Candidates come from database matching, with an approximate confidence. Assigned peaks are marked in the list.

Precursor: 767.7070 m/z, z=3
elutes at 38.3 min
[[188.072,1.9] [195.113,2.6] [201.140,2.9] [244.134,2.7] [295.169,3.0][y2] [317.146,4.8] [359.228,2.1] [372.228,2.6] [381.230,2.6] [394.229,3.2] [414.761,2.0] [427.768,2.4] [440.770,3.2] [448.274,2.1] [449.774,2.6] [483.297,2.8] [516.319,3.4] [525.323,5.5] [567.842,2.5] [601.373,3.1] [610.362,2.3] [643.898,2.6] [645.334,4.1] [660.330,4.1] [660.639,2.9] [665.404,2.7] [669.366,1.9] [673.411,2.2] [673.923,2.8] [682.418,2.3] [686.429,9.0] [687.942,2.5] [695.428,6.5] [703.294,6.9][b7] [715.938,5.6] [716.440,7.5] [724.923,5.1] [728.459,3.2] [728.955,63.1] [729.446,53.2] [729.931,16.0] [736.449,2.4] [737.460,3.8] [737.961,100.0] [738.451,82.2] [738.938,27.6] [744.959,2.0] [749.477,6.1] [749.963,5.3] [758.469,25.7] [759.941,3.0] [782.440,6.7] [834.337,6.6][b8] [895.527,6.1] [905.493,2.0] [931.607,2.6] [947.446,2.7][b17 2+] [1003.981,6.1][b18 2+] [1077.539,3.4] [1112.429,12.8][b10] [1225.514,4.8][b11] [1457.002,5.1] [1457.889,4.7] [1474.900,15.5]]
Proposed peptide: STRGDADMYDLPKKEDALLY
Est. probability: 90%
PTMs: none; Elemental formula: C100H157N25O35S; Share of listed intensity explained: 7%; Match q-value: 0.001; Protein: Emerin (EMD, P50402); Protein positions: 66-85; Precursor neutral mass: 2300.099 Da; Residues the ladder does not order: S1-D7, Y9-D10, P12-A17, L19-Y20

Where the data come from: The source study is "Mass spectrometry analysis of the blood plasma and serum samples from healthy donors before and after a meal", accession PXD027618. The sample derives from Homo sapiens. Sample conditions: material: blood serum; clinical group: healthy; extract: endogenous peptides (below 10 kDa ultrafiltrate, C18 desalted). The spectra come from peptides that were not subjected to protease digestion. Data acquired on Q Exactive HF.